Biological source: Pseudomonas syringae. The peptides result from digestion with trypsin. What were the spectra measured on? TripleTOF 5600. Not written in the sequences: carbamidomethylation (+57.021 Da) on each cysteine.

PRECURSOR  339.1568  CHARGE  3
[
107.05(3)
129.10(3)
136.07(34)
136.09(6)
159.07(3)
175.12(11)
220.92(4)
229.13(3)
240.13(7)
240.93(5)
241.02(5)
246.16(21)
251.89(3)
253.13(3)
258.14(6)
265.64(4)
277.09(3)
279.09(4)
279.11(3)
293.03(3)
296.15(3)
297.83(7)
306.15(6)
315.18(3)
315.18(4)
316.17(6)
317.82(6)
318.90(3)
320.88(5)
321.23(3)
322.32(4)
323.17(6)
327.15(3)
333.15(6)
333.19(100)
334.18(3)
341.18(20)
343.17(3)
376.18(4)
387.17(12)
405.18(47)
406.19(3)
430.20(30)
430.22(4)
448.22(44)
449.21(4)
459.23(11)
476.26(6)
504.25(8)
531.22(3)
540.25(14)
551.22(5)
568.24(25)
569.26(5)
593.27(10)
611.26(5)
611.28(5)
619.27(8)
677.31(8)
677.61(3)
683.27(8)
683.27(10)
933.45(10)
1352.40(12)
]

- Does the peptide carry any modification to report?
  Yes. Modification entry: oxidation on M3.

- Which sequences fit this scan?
  KEM(ox)YDSAR
How sure: almost certain
Runners-up: none

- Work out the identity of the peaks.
  136.07 (Y immonium) | 175.12 (y1) | 229.13 (y2-NH3) | 240.13 (b2-H2O) | 246.16 (y2) | 258.14 (b2) | 277.09 (EM(ox) internal) | 306.15 (y5(2+)) | 315.18 (y3-H2O) | 316.17 (y3-NH3) | 317.82 (prec-CH4SO(3+)) | 333.15 (prec-H2O(3+)) | 333.19 (y3) | 341.18 (b3-CH4SO) | 387.17 (b3-H2O) | 405.18 (b3) | 430.20 (y4-H2O) | 448.22 (y4) | 504.25 (b4-CH4SO) | 540.25 (a4) | 551.22 (b4-NH3) | 568.24 (b4) | 593.27 (y5-H2O) | 611.28 (y5) | 619.27 (b5-CH4SO) | 683.27 (b5)

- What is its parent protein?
  OmpA family protein (YA0595_07895, A0AAW4DW74), residues 38 to 45 (other genes whose proteins hold it: 2).

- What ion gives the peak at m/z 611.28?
  The peak at m/z 611.28 is the ion y5, which here means the last 5 residues (YDSAR), charge 1+.